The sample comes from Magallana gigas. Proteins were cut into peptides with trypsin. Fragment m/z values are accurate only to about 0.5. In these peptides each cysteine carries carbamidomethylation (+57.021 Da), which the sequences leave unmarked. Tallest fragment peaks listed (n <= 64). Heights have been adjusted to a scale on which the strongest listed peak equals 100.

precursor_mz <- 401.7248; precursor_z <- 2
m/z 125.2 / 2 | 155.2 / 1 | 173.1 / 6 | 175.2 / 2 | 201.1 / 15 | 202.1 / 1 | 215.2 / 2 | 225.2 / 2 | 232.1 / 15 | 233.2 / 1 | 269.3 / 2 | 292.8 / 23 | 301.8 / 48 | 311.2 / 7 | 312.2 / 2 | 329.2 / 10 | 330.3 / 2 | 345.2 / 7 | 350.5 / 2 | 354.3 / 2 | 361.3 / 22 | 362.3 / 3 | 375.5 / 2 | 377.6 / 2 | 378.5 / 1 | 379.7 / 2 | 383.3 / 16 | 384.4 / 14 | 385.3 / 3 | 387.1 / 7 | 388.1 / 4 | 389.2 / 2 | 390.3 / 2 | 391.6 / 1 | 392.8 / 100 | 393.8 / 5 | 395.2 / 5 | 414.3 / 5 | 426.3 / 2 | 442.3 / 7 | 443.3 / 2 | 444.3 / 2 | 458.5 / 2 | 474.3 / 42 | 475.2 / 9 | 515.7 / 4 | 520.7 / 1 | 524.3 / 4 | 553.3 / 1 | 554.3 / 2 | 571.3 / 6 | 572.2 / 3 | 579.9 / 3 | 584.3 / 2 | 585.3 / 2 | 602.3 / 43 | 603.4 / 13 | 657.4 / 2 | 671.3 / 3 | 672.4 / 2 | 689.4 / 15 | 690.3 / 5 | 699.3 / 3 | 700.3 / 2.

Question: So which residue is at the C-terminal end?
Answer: Arginine, R.

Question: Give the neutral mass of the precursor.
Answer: Result 801.435 Da; calc: (m/z − 1.00728) × 2.

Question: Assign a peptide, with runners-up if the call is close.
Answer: {"LSQIEGR": "99%"}

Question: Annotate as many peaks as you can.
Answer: {"a2": 173.1, "b2": 201.1, "y2": 232.1, "y5-H2O²⁺": 292.8, "y5²⁺": 301.8, "b3-H2O": 311.2, "b3": 329.2, "y6²⁺": 345.2, "y3": 361.3, "y3 isotope": 362.3, "precursor-H2O²⁺": 392.8, "a4": 414.3, "b4": 442.3, "b4 isotope": 443.3, "y4": 474.3, "y4 isotope": 475.2, "b5": 571.3, "b5 isotope": 572.2, "y5": 602.3, "y5 isotope": 603.4, "y6-H2O": 671.3, "y6": 689.4, "y6 isotope": 690.3}

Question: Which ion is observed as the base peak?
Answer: The peak at m/z 392.8 is precursor-H2O²⁺: the whole peptide after loss of water.

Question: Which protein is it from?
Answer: protein-tyrosine-phosphatase (A0A8W8J8L1), residues 855 to 861; the same sequence is also encoded elsewhere (other genes: 2).

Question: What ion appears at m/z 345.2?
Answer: m/z 345.2 is labelled y6²⁺, which refers to the last 6 residues (SQIEGR), charge 2+.

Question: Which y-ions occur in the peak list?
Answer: y2, y3, y4, y5 and y6.